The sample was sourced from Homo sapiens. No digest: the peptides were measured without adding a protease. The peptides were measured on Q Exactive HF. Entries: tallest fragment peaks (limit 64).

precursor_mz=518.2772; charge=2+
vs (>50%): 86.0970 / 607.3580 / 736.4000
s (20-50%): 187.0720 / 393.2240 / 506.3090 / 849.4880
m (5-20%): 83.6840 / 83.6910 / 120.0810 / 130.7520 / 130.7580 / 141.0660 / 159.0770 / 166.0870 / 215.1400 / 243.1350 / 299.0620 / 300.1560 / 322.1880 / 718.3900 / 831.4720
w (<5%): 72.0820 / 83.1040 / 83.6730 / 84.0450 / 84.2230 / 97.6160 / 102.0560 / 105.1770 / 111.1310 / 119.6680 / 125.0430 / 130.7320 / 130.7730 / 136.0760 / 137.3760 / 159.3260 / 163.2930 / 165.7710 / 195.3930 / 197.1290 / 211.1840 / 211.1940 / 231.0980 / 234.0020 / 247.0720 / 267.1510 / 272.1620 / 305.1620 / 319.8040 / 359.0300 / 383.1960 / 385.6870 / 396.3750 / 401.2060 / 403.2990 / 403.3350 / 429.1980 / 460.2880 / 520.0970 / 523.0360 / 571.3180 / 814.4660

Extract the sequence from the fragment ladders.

The precursor at m/z 518.2772, charge 2+, has a neutral mass of 1034.540 Da.

y ions, from the C-terminus, starting at water plus a proton (19.018):
y1 166.0870: +147.0692 = F
y2 322.1880: +156.1010 = R
y3 393.2240: +71.0360 = A
y4 506.3090: +113.0850 = L/I
y5 607.3580: +101.0490 = T
y6 736.4000: +129.0420 = E
y7 849.4880: +113.0880 = L/I
From the end of the y ladder to the whole peptide (MH+): 186.06 = tentatively A + D, or E + G, order unknown

Here is the b series, read from the N-terminus and starting from a proton (1.007):
b? 187.0720: +186.0647 = tentatively W, or A + D, or E + G, order unknown
b? 300.1560: +113.0840 = L/I
b? 429.1980: +129.0420 = E

Partial sequence: [186.0647]LETLARF. Leu and Ile weigh the same, so both are written L.

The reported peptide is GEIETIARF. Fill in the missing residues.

Gap 186.0647 -> GE (186.064)
Peptide mass: 1034.540 Da (calculated).

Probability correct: 0.99
Matched peaks: 736.4000 (y6) | 607.3580 (y5) | 86.0970 (L/I immonium) | 187.0720 (b2) | 849.4880 (y7) | 393.2240 (y3) | 506.3090 (y4) | 718.3900 (y6-18) | 831.4720 (y7-18) | 159.0770 (a2) | 243.1350 (EI internal) | 215.1400 (TI internal) | 300.1560 (b3) | 166.0870 (y1) | 120.0810 (F immonium) | 322.1880 (y2) | 102.0560 (E immonium) | 429.1980 (b4) | 272.1620 (a3) | 197.1290 (TI-18 internal) | 401.2060 (a4) | 231.0980 (ET internal) | 84.0450 (E-18 immonium) | 305.1620 (y2-17)